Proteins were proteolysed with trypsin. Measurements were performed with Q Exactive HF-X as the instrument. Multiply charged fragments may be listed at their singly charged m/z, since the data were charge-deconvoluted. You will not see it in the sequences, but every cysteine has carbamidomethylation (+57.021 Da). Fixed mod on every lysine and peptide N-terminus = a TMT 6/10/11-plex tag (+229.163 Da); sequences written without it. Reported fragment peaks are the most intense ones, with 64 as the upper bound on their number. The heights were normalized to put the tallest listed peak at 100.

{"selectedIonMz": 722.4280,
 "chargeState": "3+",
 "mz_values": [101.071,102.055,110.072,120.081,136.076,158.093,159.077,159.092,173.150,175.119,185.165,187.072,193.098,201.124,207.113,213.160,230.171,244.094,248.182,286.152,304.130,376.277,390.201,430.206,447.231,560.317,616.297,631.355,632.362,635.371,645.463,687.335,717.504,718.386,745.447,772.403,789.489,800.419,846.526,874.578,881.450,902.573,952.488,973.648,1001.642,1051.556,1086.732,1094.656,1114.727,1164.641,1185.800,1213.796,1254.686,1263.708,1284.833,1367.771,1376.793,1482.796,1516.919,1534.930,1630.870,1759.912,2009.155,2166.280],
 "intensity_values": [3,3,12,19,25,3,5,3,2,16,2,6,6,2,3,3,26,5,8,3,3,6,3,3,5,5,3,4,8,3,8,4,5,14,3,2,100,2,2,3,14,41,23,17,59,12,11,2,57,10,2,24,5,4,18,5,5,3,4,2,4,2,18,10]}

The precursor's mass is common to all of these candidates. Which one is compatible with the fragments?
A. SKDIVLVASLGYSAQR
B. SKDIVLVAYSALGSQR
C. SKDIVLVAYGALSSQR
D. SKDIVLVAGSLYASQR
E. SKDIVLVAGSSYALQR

B = SKDIVLVAYSALGSQR.

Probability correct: 99%
Explained peaks:
y1 175.119
y4 447.231
y5 560.317
y6 631.355
y7 718.386
y8 881.450
y9 952.488
y10 1051.556
y11 1164.641
y12 1263.708
y12^2 632.362
y13 1376.793
b3 789.489
b4 902.573
b5 1001.642
b6 1114.727
b7 1213.796
b8 1284.833
b10 1534.930
y1-17 158.093
y2-17 286.152
y4-17 430.206
b10-18 1516.919
a4 874.578
a5 973.648
a6 1086.732
a7 1185.800
internal-SA 159.077
internal-IV-28 185.165
internal-IV 213.160
Q immonium 101.071
Y immonium 136.076
intact tag 230.171